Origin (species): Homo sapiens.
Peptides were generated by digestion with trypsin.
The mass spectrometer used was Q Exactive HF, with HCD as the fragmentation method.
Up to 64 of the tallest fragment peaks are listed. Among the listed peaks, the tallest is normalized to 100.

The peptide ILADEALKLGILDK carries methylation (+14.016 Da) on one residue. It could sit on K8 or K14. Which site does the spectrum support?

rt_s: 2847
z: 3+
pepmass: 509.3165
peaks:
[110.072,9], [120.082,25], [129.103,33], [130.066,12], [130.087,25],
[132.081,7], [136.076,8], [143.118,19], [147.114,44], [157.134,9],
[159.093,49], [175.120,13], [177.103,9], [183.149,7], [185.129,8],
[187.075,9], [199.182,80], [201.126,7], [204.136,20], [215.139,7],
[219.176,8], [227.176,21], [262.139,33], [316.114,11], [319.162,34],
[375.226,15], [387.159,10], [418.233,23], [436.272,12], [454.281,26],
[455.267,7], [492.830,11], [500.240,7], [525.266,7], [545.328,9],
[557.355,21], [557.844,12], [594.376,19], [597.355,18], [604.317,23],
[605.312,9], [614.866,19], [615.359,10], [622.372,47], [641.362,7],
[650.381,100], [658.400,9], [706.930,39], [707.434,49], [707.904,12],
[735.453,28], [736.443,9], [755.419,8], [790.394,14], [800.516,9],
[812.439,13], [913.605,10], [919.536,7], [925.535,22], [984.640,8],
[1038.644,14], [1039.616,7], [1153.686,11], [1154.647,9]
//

With the modification at K8, the peptide reads ILADEALK[+14.0157]LGILDK. The fragment evidence, y1 at 147.114, y2 at 262.139 and y3 at 375.226, agrees with K8 but not with K14.

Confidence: 85%
Peak assignments:
- 147.114: y1
- 262.139: y2
- 375.226: y3
- 545.328: y5
- 658.400: y6
- 800.516: y7
- 913.605: y8
- 984.640: y9
- 492.830: y9++
- 557.355: y10++
- 614.866: y11++
- 650.381: y12++
- 706.930: y13++
- 227.176: b2
- 129.103: y1-H2O
- 130.087: y1-NH3
- 641.362: y12-H2O++
- 199.182: a2
- 316.114: int(ADE)
- 707.434: y13++ isotope